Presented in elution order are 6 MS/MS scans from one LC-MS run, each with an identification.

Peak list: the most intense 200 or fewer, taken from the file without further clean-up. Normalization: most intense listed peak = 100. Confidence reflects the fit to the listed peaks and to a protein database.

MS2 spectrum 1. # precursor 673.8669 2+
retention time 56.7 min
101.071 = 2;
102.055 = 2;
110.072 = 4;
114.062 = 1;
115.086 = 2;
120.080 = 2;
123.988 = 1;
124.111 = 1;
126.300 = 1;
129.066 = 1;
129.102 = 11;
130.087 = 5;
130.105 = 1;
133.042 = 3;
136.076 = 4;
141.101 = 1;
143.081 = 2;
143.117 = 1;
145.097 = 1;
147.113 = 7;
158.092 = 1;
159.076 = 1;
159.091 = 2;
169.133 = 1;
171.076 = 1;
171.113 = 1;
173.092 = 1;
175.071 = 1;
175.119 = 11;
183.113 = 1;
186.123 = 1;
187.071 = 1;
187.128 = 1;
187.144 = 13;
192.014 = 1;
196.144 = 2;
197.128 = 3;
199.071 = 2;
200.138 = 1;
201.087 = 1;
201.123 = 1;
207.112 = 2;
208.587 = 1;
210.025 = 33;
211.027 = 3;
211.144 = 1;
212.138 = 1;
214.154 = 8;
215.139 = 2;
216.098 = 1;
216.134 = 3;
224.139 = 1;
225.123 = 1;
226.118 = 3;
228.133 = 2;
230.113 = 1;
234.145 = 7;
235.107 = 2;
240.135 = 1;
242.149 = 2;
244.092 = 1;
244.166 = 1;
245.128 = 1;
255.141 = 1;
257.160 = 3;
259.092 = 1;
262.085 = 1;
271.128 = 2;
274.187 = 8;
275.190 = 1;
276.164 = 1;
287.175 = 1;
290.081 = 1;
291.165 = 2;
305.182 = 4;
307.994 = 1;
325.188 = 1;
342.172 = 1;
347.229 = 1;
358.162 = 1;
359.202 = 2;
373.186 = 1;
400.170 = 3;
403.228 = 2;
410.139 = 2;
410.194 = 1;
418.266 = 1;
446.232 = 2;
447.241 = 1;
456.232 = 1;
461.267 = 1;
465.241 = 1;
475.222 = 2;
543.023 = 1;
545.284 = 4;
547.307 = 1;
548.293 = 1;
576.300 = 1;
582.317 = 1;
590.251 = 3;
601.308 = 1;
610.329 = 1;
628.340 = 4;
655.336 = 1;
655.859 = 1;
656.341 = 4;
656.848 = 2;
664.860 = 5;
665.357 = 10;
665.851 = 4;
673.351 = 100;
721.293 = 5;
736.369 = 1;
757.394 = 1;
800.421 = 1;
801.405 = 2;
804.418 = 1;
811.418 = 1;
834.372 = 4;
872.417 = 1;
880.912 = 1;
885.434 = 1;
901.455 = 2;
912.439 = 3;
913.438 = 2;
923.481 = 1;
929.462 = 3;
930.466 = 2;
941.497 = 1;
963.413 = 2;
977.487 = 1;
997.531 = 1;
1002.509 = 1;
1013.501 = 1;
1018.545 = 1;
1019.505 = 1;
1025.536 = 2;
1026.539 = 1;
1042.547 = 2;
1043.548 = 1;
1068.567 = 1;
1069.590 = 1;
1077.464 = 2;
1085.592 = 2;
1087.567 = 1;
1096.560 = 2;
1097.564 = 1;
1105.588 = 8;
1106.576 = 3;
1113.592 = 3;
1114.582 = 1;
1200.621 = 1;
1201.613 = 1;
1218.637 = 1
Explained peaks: 147.113 is y1+ +K, 234.145 is y2+ +S, 305.182 is y3+ +A, 418.266 is y4+ +I, 547.307 is y5+ +E, 1018.545 is y9+, 1105.588 is y10+ +S, 242.149 is b2+ +QI, 800.421 is b7+, 929.462 is b8+ +E, 465.241 is b8++, 1042.547 is b9+ +I, 1113.592 is b10+ +A, 1200.621 is b11+ +S, 129.102 is y1-H2O+, 130.087 is y1-NH3+, 216.134 is y2-H2O+, 287.175 is y3-H2O+, 801.405 is y7-NH3+, 1087.567 is y10-H2O+, 224.139 is b2-H2O+, 225.123 is b2-NH3+, 912.439 is b8-NH3+, 456.232 is b8-H2O++, 1025.536 is b9-NH3+, 1096.560 is b10-NH3+, 548.293 is b10-H2O++, 101.071 is a1+, 214.154 is a2+, 1085.592 is a10+, 664.860 is precursor-H2O++, 665.357 is precursor-NH3++, 358.162 is int DEI, 102.055 is imm(E), 130.105 is y1-H2O+ isotope, 913.438 is b8-NH3+ isotope, 930.466 is b8+ isotope, 1026.539 is b9-NH3+ isotope, 1043.548 is b9+ isotope, 1097.564 is b10-NH3+ isotope
Putative peptide: QISSLRDEIASK (0.99)
Mods: none; Intensity explained: 25%; Bonds covered: 7 of 11; From protein: Kinesin-like protein (DPMN_149554, A0A9D4FG70); Position in protein: 727-738
Likely co-fragmented peptide: AAENELMDANDR (2+), giving 143.081 is b2+, 175.119 is y1+, 590.251 is y5+, 721.293 is y6+, 834.372 is y7+, 963.413 is y8+, 1077.464 is y9+

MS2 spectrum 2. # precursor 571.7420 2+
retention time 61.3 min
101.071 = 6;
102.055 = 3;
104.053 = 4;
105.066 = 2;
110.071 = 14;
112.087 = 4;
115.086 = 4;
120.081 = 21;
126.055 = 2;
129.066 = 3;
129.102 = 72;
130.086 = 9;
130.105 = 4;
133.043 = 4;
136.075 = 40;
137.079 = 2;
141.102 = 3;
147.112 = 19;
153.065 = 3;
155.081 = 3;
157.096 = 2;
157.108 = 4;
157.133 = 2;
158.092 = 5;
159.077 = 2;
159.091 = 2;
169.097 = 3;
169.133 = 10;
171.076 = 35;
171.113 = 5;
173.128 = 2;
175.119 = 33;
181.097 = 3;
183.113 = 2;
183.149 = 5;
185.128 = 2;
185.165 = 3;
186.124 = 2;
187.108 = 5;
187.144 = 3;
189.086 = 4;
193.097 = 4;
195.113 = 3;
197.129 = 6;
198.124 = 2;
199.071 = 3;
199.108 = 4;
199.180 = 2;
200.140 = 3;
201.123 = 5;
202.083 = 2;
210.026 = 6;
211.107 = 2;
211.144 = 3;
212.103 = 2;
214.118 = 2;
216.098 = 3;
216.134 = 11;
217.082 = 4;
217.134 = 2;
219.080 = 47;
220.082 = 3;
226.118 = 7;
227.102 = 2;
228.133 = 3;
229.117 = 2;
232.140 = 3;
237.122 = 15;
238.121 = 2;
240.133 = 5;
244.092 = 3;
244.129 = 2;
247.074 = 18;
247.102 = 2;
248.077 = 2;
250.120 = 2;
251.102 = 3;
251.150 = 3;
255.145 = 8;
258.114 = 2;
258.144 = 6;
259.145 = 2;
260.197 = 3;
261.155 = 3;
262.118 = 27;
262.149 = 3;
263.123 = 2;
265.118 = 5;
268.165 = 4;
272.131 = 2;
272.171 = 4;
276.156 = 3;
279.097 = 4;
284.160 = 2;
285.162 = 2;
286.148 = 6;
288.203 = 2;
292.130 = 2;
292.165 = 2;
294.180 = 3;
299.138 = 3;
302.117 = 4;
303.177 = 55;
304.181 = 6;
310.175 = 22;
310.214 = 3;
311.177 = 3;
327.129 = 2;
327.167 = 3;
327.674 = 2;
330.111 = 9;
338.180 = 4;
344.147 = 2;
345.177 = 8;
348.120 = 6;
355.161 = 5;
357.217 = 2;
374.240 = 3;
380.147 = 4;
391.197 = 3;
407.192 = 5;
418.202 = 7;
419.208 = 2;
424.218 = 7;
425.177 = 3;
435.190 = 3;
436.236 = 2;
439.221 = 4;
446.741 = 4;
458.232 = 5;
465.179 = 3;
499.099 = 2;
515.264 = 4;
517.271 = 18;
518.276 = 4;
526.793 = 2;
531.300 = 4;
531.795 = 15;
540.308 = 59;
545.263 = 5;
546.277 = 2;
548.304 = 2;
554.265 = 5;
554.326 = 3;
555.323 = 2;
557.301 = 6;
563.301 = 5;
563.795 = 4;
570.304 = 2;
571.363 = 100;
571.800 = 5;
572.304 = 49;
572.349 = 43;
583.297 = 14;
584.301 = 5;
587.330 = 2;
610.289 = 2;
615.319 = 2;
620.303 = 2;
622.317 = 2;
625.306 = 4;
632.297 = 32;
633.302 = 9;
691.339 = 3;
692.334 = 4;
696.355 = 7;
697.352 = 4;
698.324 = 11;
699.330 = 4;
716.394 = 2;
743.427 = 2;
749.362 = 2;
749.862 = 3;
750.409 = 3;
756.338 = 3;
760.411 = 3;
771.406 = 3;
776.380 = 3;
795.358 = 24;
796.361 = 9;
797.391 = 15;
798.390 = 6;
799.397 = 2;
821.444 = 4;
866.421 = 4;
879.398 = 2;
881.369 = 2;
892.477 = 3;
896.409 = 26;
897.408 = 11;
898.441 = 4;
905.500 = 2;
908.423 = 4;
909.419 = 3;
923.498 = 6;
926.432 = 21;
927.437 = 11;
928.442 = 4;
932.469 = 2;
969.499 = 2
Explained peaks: 175.119 is y1+ +R, 303.177 is y2+ +Q, 418.202 is y3+ +D, 517.271 is y4+ +V, 632.297 is y5+ +D, 795.358 is y6+ +Y, 896.409 is y7+ +T, 247.074 is b2+ +DM, 348.120 is b3+ +T, 157.108 is y1-H2O+, 158.092 is y1-NH3+, 286.148 is y2-NH3+, 330.111 is b3-H2O+, 219.080 is a2+, 380.147 is int TYD, 101.071 is imm(Q), 104.053 is imm(M), 112.087 is imm(R-NH3), 136.075 is imm(Y), 137.079 is imm(Y) isotope, 220.082 is a2+ isotope, 248.077 is b2+ isotope, 304.181 is y2+ isotope, 419.208 is y3+ isotope, 518.276 is y4+ isotope, 633.302 is y5+ isotope, 796.361 is y6+ isotope, 897.408 is y7+ isotope
Putative peptide: DMTYDVDQR (0.99)
Mods: none; Intensity explained: 27%; Bonds covered: 7 of 8

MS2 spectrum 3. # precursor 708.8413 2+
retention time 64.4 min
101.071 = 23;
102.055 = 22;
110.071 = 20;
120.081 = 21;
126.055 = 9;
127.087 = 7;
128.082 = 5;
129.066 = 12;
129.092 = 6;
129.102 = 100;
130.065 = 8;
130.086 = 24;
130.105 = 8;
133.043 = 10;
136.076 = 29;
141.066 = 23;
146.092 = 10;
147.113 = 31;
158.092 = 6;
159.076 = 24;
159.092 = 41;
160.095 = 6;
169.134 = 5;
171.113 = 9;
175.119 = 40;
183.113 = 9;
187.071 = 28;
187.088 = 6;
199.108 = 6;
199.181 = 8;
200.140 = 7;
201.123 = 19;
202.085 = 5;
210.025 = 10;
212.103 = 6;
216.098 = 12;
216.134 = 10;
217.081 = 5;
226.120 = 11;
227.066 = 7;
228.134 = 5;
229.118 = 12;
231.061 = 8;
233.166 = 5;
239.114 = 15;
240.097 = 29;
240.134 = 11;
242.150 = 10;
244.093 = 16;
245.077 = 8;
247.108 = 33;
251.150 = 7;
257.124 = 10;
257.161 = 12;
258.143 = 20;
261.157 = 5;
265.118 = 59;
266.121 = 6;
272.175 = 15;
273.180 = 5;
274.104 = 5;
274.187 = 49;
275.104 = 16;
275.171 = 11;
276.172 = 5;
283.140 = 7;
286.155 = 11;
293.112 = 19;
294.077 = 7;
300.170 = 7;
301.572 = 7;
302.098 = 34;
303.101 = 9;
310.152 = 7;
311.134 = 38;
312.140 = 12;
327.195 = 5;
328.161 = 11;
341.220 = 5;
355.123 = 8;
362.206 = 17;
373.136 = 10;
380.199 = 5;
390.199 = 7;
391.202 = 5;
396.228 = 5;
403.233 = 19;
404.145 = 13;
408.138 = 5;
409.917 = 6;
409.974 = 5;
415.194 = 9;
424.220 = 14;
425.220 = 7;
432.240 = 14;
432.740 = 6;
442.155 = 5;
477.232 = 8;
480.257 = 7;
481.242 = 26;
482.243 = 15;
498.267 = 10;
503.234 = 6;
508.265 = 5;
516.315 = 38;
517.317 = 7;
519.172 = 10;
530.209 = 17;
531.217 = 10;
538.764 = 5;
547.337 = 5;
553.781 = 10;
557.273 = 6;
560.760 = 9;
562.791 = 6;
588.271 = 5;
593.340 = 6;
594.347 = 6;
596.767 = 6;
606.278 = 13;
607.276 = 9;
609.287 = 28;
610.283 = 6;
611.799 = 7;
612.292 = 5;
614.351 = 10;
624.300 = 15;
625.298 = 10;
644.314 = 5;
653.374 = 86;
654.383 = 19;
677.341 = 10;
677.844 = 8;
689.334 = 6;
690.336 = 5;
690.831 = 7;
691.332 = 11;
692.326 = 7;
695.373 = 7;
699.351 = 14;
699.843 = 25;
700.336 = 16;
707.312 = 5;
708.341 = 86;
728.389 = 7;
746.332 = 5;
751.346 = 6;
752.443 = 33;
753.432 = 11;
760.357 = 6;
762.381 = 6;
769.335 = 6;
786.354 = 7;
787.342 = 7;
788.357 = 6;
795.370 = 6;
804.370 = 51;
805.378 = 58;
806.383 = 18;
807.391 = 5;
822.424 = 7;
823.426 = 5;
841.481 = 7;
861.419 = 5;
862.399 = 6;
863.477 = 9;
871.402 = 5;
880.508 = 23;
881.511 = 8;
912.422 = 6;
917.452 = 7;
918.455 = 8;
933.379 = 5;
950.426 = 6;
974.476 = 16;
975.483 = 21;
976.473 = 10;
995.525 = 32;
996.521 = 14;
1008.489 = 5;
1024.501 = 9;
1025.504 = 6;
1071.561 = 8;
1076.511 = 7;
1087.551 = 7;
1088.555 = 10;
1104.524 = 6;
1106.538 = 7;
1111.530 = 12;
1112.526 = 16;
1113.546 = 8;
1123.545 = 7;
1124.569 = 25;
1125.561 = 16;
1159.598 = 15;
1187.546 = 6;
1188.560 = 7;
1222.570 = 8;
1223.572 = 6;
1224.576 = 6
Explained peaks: 175.119 is y1+ +R, 274.187 is y2+ +V, 403.233 is y3+ +E, 516.315 is y4+ +L, 653.374 is y5+ +H, 752.443 is y6+ +V, 880.508 is y7+ +Q, 995.525 is y8+ +D, 498.267 is y8++, 1124.569 is y9+ +E, 562.791 is y9++, 644.314 is y10++ +Y, 293.112 is b2+ +EY, 158.092 is y1-NH3+, 257.161 is y2-NH3+, 863.477 is y7-NH3+, 432.240 is y7-NH3++, 553.781 is y9-H2O++, 275.104 is b2-H2O+, 404.145 is b3-H2O+, 519.172 is b4-H2O+, 102.055 is a1+, 265.118 is a2+, 699.843 is precursor-H2O++, 700.336 is precursor-NH3++, 355.123 is int EDQ-H2O, 373.136 is int EDQ, 408.138 is int YED, 101.071 is imm(Q), 110.071 is imm(H), 136.076 is imm(Y), 266.121 is a2+ isotope, 432.740 is y7-NH3++ isotope, 517.317 is y4+ isotope, 654.383 is y5+ isotope, 881.511 is y7+ isotope, 996.521 is y8+ isotope
Putative peptide: EYEDQVHLEVR (0.99)
Mods: none; Intensity explained: 28%; Bonds covered: 10 of 10; From protein: K Homology domain-containing protein (DPMN_129122, A0A9D4H8G3); Position in protein: 1031-1041

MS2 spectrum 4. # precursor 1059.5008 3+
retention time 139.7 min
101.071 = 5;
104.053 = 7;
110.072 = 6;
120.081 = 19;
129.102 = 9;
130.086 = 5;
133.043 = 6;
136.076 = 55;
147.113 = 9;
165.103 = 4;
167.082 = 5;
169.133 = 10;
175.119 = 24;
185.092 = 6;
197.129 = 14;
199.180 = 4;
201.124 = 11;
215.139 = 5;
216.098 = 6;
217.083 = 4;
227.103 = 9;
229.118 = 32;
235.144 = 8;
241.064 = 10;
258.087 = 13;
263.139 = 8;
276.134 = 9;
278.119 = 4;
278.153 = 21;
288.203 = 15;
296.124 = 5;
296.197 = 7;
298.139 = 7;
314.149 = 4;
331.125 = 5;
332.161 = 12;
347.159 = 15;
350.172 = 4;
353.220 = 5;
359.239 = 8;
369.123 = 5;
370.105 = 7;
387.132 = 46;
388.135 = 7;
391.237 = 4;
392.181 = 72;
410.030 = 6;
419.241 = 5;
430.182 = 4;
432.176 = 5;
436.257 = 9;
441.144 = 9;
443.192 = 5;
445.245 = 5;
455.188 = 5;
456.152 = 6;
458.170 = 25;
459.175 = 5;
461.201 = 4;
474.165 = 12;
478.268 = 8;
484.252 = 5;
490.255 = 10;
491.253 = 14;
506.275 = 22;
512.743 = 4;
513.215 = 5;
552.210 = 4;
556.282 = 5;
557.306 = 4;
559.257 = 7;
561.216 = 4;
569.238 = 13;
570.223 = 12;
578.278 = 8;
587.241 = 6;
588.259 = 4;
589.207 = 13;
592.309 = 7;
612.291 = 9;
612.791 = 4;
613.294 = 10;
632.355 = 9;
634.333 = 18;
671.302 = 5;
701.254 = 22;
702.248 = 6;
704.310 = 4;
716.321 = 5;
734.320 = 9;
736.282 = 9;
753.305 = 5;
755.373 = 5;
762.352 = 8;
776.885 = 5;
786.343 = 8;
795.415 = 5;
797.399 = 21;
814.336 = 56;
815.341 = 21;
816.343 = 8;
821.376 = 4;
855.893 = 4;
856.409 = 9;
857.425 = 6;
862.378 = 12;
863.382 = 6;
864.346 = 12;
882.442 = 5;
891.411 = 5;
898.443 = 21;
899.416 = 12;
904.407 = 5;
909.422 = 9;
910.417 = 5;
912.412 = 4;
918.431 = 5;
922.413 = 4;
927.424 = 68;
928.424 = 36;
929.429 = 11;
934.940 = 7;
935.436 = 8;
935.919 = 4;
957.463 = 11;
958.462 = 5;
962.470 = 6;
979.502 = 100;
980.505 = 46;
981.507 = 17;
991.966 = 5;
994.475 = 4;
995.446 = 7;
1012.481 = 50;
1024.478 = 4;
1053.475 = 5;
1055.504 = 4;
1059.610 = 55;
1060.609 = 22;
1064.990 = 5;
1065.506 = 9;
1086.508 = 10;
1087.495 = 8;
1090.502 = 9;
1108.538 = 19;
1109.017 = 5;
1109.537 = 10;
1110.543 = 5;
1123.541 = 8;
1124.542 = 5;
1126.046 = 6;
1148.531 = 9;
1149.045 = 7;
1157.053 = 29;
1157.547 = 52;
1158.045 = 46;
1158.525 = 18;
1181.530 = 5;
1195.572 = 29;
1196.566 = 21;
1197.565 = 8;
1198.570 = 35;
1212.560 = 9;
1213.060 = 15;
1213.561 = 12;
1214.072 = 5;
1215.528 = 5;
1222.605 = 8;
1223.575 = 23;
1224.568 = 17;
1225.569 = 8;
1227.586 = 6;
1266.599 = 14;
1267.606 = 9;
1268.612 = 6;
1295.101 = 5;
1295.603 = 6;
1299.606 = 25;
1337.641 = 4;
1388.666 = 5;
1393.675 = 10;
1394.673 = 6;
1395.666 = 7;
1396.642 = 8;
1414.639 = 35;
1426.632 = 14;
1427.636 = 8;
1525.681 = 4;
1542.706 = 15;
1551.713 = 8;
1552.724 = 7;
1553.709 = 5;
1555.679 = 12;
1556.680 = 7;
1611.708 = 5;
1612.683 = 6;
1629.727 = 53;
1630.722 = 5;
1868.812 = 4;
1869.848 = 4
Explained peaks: 175.119 is y1+ +R, 288.203 is y2+ +I, 359.239 is y3+ +A, 632.355 is y5+ +C(cam)L, 795.415 is y6+ +Y, 882.442 is y7+ +S, 979.502 is y8+ +P, 490.255 is y8++, 1108.538 is y9+ +E, 1195.572 is y10+ +S, 1266.599 is y11+ +A, 1426.632 is y12+ +C(cam), 1555.679 is y13+ +E, 455.188 is b4+, 570.223 is b5+ +D, 701.254 is b6+ +M, 814.336 is b7+ +L, 927.424 is b8+ +I, 1024.478 is b9+ +P, 512.743 is b9++, 1123.541 is b10+ +V, 1222.605 is b11+ +V, 962.470 is y8-NH3+, 552.210 is b5-H2O+, 909.422 is b8-H2O+, 1090.502 is b20-H2O++, 786.343 is a7+, 296.197 is int PVV, 353.220 is int PVVG, 101.071 is imm(Q), 104.053 is imm(M), 110.072 is imm(H), 133.043 is imm(C(cam)), 136.076 is imm(Y), 815.341 is b7+ isotope, 816.343 is b7+ 2nd isotope, 928.424 is b8+ isotope, 929.429 is b8+ 2nd isotope, 980.505 is y8+ isotope, 981.507 is y8+ 2nd isotope, 1109.537 is y9+ isotope, 1110.543 is y9+ 2nd isotope, 1124.542 is b10+ isotope, 1196.566 is y10+ isotope, 1197.565 is y10+ 2nd isotope, 1267.606 is y11+ isotope, 1268.612 is y11+ 2nd isotope, 1427.636 is y12+ isotope, 1556.680 is y13+ isotope
Putative peptide: STHEDMLIPVVGTLQEC(cam)ASEPSYC(cam)LAIR (0.99)
Mods: carbamidomethylation on C17 and carbamidomethylation on C24; Intensity explained: 33%; Bonds covered: 20 of 27; From protein: Armadillo repeat-containing protein 4 (DPMN_123725, A0A9D4GY17); Position in protein: 651-678
Likely co-fragmented peptide: C(cam)PEAMFQPSFLGMESAGIHETTYNSIMK (3+), giving 147.113 is y1+, 278.153 is y2+, 387.132 is b3+, 391.237 is y3+, 458.170 is b4+, 478.268 is y4+, 589.207 is b5+, 592.309 is y5+, 736.282 is b6+, 755.373 is y6+, 957.463 is y8+, 1086.508 is y9+, 1223.575 is y10+, 1393.675 is y12+

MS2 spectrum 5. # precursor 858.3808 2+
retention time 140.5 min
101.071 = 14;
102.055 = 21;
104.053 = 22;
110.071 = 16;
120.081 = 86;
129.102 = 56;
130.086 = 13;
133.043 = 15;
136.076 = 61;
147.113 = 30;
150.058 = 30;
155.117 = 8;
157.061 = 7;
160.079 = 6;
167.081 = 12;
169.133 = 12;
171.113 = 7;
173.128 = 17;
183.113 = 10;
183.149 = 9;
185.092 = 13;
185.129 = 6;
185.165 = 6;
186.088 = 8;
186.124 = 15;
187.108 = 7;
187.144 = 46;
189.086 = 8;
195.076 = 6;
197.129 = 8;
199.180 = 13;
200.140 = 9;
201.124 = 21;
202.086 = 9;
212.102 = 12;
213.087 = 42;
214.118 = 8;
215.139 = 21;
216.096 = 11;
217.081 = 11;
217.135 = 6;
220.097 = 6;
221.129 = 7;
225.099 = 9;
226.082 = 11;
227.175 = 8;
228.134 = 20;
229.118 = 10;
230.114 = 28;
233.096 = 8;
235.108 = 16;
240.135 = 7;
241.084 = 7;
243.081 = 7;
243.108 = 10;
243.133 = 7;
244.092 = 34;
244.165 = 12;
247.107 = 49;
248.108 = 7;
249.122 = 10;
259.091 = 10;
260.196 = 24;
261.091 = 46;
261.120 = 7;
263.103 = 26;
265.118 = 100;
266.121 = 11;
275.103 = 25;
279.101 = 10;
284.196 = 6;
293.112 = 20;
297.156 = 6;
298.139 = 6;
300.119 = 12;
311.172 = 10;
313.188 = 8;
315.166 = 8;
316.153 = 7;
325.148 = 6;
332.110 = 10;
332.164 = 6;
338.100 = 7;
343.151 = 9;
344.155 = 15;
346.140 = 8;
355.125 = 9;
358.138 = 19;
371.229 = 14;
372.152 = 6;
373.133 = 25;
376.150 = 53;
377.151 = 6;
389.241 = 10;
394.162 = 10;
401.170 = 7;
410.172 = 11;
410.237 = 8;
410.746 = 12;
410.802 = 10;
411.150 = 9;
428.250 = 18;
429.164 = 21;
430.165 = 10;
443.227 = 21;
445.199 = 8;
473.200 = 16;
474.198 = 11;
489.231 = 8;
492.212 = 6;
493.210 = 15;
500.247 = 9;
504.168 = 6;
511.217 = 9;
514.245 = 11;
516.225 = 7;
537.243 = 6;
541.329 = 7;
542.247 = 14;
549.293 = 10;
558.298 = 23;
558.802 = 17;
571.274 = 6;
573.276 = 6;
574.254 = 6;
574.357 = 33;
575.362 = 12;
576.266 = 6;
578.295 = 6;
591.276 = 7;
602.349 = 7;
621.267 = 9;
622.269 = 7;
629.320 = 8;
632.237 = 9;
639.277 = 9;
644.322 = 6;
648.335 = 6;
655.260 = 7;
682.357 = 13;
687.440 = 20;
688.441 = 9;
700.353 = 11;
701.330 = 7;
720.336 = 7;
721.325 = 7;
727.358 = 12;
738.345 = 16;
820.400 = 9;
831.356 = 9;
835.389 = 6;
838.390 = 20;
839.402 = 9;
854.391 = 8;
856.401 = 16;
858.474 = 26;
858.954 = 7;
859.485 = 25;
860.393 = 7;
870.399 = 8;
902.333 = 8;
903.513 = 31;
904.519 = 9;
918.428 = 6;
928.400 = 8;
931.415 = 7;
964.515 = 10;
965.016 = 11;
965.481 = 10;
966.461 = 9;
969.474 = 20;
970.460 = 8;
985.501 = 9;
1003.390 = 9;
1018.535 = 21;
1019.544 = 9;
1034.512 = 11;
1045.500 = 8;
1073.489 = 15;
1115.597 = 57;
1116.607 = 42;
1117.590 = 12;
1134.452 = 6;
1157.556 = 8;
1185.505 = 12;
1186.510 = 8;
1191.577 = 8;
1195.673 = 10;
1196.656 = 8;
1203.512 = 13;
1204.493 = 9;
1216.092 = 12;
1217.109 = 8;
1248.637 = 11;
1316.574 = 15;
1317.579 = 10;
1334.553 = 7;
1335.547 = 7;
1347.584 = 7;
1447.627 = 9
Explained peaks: 150.058 is y1+ +M, 279.101 is y2+ +E, 263.103 is b2+ +FD, 410.172 is b3+ +F, 511.217 is b4+ +T, 639.277 is b5+ +Q, 738.345 is b6+ +V, 965.481 is b8+ +NL, 261.091 is y2-H2O+, 632.237 is y5-H2O+, 493.210 is b4-H2O+, 621.267 is b5-H2O+, 720.336 is b6-H2O+, 721.325 is b6-NH3+, 235.108 is a2+, 101.071 is imm(Q), 102.055 is imm(E), 104.053 is imm(M), 120.081 is imm(F), 622.269 is b5-H2O+ isotope
Putative peptide: FDFTQVNLTQNEEM (0.99)
Mods: none; Intensity explained: 14%; Bonds covered: 8 of 13; From protein: Rab GDP dissociation inhibitor (DPMN_121140, A0A9D4GSZ6); Position in protein: 430-443

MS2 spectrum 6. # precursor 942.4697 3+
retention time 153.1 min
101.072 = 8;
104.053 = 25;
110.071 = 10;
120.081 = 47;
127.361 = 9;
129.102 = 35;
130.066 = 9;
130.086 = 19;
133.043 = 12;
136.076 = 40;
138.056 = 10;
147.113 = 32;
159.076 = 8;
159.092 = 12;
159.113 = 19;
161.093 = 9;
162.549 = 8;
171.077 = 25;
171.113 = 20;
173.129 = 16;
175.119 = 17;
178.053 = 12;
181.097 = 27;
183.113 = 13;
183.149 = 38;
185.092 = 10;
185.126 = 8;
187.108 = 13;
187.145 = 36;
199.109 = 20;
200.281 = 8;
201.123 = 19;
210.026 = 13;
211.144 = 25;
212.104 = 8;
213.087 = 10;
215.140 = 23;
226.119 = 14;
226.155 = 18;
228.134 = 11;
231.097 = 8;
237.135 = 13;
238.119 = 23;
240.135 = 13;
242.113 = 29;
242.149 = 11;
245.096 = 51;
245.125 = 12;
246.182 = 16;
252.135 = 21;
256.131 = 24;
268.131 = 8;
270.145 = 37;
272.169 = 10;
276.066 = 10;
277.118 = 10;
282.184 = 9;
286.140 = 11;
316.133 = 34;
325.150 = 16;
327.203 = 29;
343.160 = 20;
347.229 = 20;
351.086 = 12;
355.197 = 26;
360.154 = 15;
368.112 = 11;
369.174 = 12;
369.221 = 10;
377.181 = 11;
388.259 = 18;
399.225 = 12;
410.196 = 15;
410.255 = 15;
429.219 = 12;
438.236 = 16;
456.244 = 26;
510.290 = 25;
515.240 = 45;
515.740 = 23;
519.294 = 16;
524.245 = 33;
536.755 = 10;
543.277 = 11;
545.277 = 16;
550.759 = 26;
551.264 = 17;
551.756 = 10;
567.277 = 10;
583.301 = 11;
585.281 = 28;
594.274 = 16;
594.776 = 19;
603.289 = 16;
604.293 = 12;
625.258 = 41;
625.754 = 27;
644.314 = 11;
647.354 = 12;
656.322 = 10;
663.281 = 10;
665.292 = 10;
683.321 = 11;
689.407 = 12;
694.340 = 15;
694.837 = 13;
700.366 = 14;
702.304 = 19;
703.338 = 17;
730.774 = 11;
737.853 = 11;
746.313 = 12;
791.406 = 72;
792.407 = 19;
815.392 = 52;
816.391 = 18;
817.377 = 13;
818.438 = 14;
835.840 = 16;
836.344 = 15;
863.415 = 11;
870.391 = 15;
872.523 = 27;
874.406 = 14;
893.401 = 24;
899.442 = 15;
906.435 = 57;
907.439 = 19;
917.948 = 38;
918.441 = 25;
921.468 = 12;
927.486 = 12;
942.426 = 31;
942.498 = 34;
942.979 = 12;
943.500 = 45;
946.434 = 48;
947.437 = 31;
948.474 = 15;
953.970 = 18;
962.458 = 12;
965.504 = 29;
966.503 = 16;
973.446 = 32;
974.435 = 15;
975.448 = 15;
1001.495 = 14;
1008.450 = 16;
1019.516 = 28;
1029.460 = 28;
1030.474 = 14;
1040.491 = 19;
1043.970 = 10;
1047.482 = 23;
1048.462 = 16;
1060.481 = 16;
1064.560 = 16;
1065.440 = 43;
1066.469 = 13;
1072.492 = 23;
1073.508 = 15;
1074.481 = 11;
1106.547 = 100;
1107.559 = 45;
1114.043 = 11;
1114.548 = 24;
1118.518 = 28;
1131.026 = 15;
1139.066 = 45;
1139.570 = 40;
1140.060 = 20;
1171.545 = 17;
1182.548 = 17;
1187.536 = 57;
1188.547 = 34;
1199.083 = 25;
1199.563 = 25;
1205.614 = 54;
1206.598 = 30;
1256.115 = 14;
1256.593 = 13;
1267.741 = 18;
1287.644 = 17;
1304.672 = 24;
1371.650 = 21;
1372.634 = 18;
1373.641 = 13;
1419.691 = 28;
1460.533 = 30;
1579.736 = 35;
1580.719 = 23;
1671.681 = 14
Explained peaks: 147.113 is y1+ +K, 246.182 is y2+ +V, 159.113 is y3++ +A, 388.259 is y4+ +A, 519.294 is y5+ +M, 689.407 is y7+ +AV, 818.438 is y8+ +E, 965.504 is y9+ +F, 917.948 is y17++, 1114.043 is y21++, 1199.083 is y23++ +GL, 245.096 is b2+ +M(ox)P, 316.133 is b3+ +A, 429.219 is b4+ +L, 129.102 is y1-H2O+, 130.086 is y1-NH3+, 948.474 is y9-NH3+, 703.338 is y13-H2O++, 181.097 is b2-CH4SO+, 252.135 is b3-CH4SO+, 1060.481 is b20-NH3++, 104.053 is imm(M), 120.081 is imm(F), 136.076 is imm(Y), 966.503 is y9+ isotope, 1114.548 is y21++ isotope
Putative peptide: M(ox)PALGLGTYAPKEGDDEVFEAVMAAVK (0.90)
Mods: oxidation on M1; Intensity explained: 16%; Bonds covered: 13 of 26; From protein: NADP-dependent oxidoreductase domain-containing protein (DPMN_014309, A0A9D4S3C2); Position in protein: 15-41

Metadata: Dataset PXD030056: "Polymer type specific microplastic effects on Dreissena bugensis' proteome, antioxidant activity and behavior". The sample derives from Dreissena rostriformis bugensis. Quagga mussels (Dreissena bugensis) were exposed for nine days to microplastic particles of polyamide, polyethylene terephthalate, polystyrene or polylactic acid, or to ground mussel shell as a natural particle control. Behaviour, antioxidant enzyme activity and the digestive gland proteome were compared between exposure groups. Recorded for this sample: material: digestive gland. Enzymatic digestion was performed using trypsin. Run on Q Exactive HF-X.